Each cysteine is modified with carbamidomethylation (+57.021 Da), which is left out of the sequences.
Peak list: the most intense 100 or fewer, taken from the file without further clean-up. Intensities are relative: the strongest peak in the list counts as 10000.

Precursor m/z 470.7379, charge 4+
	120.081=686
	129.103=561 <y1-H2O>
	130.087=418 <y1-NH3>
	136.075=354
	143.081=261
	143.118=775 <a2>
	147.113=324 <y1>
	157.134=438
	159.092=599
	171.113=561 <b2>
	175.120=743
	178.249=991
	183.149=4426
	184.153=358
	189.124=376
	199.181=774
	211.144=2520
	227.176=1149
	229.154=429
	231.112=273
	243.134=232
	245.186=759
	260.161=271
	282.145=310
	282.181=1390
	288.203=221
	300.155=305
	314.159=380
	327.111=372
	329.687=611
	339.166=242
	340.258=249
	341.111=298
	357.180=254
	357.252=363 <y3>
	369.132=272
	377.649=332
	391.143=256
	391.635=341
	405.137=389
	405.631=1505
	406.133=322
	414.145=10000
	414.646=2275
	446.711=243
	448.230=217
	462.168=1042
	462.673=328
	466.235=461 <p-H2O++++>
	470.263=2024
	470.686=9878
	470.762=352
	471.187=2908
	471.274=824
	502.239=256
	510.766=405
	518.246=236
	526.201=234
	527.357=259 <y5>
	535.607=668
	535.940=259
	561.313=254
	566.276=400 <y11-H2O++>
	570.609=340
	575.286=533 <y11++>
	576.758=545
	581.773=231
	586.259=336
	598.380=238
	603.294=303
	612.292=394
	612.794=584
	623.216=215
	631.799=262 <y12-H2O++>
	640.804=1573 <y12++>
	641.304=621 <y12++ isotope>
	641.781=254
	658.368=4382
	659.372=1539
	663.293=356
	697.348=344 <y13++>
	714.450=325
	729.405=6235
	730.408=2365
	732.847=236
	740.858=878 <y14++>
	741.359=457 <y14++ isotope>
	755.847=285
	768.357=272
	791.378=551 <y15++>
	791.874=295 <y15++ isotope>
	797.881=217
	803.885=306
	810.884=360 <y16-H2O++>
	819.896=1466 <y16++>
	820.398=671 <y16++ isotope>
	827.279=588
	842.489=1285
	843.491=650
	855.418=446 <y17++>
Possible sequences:
1. VAAGTSIMEAANQAGLPLK and a calcium ion in place of two protons (+37.947 Da), position not fixed by the fragments	40%
Neutral mass: 1878.922 Da

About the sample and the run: The biological source of the sample is Moorella thermoacetica ATCC 39073. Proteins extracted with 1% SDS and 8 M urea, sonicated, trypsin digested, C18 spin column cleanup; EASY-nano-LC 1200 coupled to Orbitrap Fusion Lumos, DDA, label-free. Enzyme used for proteolysis: trypsin. The peptide ions were fragmented by HCD; the mass spectrometer was Orbitrap Fusion Lumos.